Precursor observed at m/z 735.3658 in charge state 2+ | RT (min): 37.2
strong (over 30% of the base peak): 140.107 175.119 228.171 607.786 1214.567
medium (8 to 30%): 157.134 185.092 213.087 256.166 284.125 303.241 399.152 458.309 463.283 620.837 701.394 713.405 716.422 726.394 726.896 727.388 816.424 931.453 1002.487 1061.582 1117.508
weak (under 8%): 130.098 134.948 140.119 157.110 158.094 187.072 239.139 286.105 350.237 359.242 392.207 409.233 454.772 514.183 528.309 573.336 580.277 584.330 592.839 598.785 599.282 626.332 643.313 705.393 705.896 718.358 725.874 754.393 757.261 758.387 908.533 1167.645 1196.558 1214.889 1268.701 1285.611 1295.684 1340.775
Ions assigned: 157.11: y1-H2O+, 157.13: a1+, 158.09: y1-NH3+, 175.12: y1+, 185.09: internal PD-CO, 187.07: internal DA, 213.09: internal PD, 228.17: a2+, 239.14: b2-NH3+, 256.17: b2+, 284.13: internal APD, 359.24: y2+, 399.15: internal PDAD, 458.31: y3+, 514.18: internal PDADD, 573.34: y4+, 598.79: y10-H2O++, 599.28: y10-H2O++ 13C, 607.79: y10++, 643.31: y11++, 701.39: y5+, 816.42: y6+, 931.45: y7+, 1002.49: y8+, 1117.51: y9+, 1196.56: y10-H2O+, 1214.57: y10+, 1285.61: y11+
Proposed peptides:
* K[Propionyl]APDADDQDVK[Propionyl]R (85%)
Formula: C61H100N18O24
Calculated monoisotopic mass: 1468.7158 Da
Cleavages seen: 11 of 11
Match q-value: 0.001
Observed mass: 1468.717 Da
Order not shown by the fragments: none

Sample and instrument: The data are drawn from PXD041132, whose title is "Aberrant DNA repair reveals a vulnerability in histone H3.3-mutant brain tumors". The biological source of the sample is Homo sapiens. The sample: strain: U2OS; material: cells (histone gel bands from total extract). The protease used was trypsin. Setup: Q Exactive HF, HCD.